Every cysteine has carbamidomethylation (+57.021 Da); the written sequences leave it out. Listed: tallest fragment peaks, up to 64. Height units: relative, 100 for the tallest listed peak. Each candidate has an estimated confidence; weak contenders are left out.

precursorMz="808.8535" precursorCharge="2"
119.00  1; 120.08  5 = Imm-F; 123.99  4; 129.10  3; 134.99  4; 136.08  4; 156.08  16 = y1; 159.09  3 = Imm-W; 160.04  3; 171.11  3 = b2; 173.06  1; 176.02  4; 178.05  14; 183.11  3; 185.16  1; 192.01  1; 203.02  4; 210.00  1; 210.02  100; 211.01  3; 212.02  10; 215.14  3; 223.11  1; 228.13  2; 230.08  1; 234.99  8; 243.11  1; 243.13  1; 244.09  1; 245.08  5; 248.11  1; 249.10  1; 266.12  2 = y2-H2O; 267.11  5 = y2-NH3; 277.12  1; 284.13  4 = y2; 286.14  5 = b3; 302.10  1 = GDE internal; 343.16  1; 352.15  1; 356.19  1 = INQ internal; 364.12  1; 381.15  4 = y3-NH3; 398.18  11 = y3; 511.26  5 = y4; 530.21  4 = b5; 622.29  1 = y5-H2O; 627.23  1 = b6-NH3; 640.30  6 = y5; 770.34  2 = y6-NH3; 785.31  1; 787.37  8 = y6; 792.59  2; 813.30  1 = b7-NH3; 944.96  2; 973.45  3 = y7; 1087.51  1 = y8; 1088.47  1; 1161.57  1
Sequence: LGDEDNWFEINQH (high, 99%)
Modified residues: none
Theoretical neutral mass: 1615.6903 Da
Matched intensity: 31%
Backbone bonds with an ion: 10 of 12
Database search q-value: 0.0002
Protein match: Desmocollin-1 (DSC1, Q08554)
Position in protein: 511-523
Organism: Homo sapiens
Neutral mass: 1615.692 Da
Peptide ends: one end was not made by the enzyme

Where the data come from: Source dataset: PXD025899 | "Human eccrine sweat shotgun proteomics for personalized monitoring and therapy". Derived from Homo sapiens. Sample conditions: run type: pooled QC. Proteolytic enzyme: trypsin. Fragmentation was carried out by HCD, with Q Exactive Plus as the instrument.